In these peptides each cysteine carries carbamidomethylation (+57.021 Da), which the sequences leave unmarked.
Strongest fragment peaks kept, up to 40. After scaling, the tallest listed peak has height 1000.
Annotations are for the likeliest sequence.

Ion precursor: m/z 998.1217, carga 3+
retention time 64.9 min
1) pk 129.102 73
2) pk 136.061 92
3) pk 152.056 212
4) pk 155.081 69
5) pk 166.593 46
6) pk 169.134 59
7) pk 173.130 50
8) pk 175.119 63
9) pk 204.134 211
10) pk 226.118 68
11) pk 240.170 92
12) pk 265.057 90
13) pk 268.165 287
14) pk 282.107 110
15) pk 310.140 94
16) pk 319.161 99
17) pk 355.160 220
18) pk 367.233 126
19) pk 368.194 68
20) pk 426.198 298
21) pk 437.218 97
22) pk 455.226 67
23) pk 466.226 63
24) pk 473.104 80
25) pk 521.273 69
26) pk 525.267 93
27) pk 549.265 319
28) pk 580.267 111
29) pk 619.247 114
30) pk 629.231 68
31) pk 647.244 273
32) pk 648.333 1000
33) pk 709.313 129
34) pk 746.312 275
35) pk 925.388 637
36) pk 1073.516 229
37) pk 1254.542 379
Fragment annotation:
  204.13 y2 +GK
  319.16 y3 +D
  466.23 y4 +F
  580.27 y5 +N
  709.31 y6 +E
  355.16 y6^2
  925.39 y8 +SE
  1254.54 y11 +SEL
  265.06 b2 +S(+79.97)P
  647.24 b6
  746.31 b7 +V
  129.10 y1-18
  282.11 b3-98
  549.27 b6-98
  629.23 b6-18
  648.33 b7-98
  1073.52 b11-98
  619.25 a6
  155.08 internal PG
  226.12 internal PQ
  268.17 internal PGI
  310.14 internal PDP
  367.23 internal PGIV
  368.19 internal PVGN
  426.20 internal PQEA
  455.23 internal PVGNS
Interpretation: S(+79.97)PDPGIVPQEAPVGNSLSELSEENFDGK (90%)
Elemental formula: C125H195N32O51P
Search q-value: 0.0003
Protein: Protein transport protein Sec16A (SEC16A, O15027)
Position in protein: 2022-2049
Protein's organism: Homo sapiens
Precursor neutral mass: 2991.343 Da
Residues whose order the peaks leave open: S1-P2, D3-I6, P8-L17, S18-L20, S21-E22, G27-K28

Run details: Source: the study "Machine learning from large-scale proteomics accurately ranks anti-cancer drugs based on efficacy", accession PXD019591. Origin (species): Homo sapiens. The digest was prepared with trypsin. The experiment used Q Exactive Plus as its mass spectrometer.